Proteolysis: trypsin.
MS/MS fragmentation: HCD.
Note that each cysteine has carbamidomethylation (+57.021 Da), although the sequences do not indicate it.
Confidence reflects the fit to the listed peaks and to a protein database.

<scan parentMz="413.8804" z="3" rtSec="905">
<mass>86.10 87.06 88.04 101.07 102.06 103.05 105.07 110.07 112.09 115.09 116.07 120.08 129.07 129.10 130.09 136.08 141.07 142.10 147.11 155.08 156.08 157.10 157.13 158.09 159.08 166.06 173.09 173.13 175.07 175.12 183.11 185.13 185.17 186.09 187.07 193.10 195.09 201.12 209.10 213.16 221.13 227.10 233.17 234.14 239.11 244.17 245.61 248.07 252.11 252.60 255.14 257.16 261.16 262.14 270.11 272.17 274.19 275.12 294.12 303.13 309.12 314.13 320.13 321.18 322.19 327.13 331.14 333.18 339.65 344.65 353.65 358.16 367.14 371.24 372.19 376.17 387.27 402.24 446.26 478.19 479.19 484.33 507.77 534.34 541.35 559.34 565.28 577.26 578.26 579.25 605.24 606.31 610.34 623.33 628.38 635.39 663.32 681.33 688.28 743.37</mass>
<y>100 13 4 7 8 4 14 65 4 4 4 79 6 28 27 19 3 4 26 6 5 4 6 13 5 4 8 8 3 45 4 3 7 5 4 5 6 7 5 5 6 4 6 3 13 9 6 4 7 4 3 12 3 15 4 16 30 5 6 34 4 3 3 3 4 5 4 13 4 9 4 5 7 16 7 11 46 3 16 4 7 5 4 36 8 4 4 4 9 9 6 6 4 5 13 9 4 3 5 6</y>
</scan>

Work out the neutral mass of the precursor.
1238.619 Da, calculated as (m/z − 1.00728) × 3.

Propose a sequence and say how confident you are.
- THHNDTFLVR | 0.99

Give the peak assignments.
175.12: y1
274.19: y2
387.27: y3
534.34: y4
635.39: y5
239.11: b2
376.17: b3
245.61: b4²⁺
605.24: b5
303.13: b5²⁺
353.65: b6²⁺
158.09: y1-NH3
257.16: y2-NH3
358.16: b3-H2O
294.12: b5-H2O²⁺
688.28: b6-H2O
344.65: b6-H2O²⁺
185.17: internal LV-CO
213.16: internal LV
233.17: internal FL-CO
252.11: internal HN
261.16: internal FL
367.14: internal HND
478.19: internal NDTF
86.10: immonium L/I
87.06: immonium N
88.04: immonium D
110.07: immonium H
112.09: immonium R-NH3
120.08: immonium F

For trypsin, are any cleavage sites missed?
The peptide contains none.